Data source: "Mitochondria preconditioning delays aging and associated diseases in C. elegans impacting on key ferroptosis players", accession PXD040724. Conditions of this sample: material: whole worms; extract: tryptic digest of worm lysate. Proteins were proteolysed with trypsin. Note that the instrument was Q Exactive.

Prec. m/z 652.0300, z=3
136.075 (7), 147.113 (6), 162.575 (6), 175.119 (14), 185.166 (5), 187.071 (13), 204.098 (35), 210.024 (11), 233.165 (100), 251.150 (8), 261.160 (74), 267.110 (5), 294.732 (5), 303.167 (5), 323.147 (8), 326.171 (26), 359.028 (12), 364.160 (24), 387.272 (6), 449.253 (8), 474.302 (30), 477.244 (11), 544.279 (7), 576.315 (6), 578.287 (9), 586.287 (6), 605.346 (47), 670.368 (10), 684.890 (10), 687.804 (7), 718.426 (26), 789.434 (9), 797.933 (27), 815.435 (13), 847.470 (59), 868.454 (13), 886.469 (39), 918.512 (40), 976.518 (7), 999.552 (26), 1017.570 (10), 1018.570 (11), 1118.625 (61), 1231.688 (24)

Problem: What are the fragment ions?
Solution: y1 +R = 175.119, y3 +IV = 387.272, y4 +S = 474.302, y5 +M = 605.346, y6 +L = 718.426, y7 +E = 847.470, y8 +A = 918.512, y9 +V = 1017.570, y10 +T = 1118.625, y12 2+ +HI = 684.890, y14 2+ +PE = 797.933, b2 +FL = 261.160, b9-H2O = 1018.570, a2 = 233.165, internal HI = 251.150, internal EH = 267.110, internal VPE = 326.171, internal PEH = 364.160, internal PEHI = 477.244

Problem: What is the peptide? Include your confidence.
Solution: FLVPEHITVAELMSIVR, 99%

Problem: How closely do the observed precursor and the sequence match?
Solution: Theoretical m/z = 652.0325, thus error = -3.9 ppm.